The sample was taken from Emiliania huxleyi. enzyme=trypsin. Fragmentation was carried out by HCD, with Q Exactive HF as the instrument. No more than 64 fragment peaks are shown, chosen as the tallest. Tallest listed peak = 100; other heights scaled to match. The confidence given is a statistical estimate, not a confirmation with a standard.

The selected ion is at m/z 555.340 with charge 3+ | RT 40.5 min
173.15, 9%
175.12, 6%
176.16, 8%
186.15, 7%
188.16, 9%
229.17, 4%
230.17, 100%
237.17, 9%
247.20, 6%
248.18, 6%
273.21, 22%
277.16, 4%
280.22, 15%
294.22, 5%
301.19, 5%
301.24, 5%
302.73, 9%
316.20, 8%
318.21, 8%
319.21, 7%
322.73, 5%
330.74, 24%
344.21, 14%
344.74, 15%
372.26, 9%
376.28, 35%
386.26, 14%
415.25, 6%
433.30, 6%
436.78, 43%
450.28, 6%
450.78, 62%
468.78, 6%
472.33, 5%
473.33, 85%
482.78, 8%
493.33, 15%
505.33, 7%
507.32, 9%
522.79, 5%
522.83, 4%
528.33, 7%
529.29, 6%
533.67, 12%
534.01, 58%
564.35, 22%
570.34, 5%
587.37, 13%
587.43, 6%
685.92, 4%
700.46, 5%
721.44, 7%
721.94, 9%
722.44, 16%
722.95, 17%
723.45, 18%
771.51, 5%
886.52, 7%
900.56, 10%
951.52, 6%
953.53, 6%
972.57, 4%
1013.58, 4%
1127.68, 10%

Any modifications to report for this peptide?
Yes, the peptide carries a TMT 6/10/11-plex tag on the N-terminus, a TMT 6/10/11-plex tag on K1, oxidation on M3 and a TMT 6/10/11-plex tag on K8.

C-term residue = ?
That is lysine (K).

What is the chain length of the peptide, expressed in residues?
Its length is 8 residues.

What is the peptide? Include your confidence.
* [TMT6plex]-K[TMT6plex]TM[Oxidation]EINPK[TMT6plex]: very strong, 99%

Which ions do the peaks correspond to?
376.28	y1
473.33	y2
237.17	y2 2+
587.37	y3
700.46	y4
415.25	y5 2+
587.43	b1
294.22	b1 2+
344.74	b2 2+
482.78	b4 2+
570.34	y3-NH3
1013.58	y7-CH4SO
771.51	b3-CH4SO
900.56	b4-CH4SO
1127.68	b6-CH4SO
534.01	parent-CH4SO 3+
230.17	whole tag

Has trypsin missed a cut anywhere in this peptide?
1, namely after K1.

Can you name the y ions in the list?
y1, y2, y3, y4 and y5.